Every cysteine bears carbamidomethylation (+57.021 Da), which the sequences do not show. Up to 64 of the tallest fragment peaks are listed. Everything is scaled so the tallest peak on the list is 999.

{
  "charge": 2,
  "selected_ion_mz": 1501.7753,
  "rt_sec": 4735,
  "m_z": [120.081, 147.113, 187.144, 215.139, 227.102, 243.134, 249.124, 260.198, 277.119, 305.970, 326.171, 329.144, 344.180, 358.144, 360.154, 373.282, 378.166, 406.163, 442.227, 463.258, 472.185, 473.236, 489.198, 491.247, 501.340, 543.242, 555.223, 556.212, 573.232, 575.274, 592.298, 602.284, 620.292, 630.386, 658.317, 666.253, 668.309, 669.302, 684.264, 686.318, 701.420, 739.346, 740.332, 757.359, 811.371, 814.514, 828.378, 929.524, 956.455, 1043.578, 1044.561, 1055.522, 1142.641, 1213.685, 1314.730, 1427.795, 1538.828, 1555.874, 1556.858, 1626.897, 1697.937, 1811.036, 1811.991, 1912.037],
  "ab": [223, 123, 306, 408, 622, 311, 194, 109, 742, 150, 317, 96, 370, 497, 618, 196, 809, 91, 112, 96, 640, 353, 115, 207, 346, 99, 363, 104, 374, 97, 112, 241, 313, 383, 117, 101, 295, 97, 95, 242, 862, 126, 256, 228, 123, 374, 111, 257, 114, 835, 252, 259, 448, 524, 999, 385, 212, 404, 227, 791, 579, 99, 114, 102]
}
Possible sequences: {"FETLEPEMNTLAAQITAVNDIAEQLLK": "almost certain"}
Theoretical neutral mass: 3001.5318 Da | Precursor error: +1.4 ppm | Protein's organism: Homo sapiens | Residues the ladder does not order: F1-E2, P6-N9
Peak identities:
immonium F: 120.08
y1: 147.11
int. TL-CO: 187.14
int. TL: 215.14
int. EP: 227.10
int. LE: 243.13
a2: 249.12
y2: 260.20
b2: 277.12
int. ETL-H2O: 326.17
int. VND: 329.14
int. ETL: 344.18
int. PEM: 358.14
b3-H2O: 360.15
y3: 373.28
b3: 378.17
int. VNDI: 442.23
a4: 463.26
int. PEMN: 472.19
b4-H2O: 473.24
b4: 491.25
y4: 501.34
int. PEMNT: 573.23
a5: 592.30
b5-H2O: 602.28
b5: 620.29
y5: 630.39
int. PEMNTL: 686.32
y6: 701.42
y7: 814.51
b7-H2O: 828.38
y8: 929.52
y9: 1043.58
y10: 1142.64
y11: 1213.69
y12: 1314.73
y13: 1427.80
y14-NH3: 1538.83
y14: 1555.87
y15: 1626.90
y16: 1697.94
y17: 1811.04
y18: 1912.04

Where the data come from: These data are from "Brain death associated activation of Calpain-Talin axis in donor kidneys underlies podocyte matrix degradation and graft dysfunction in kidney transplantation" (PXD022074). This sample is of Homo sapiens origin. Digested with trypsin. MS used: Q Exactive HF.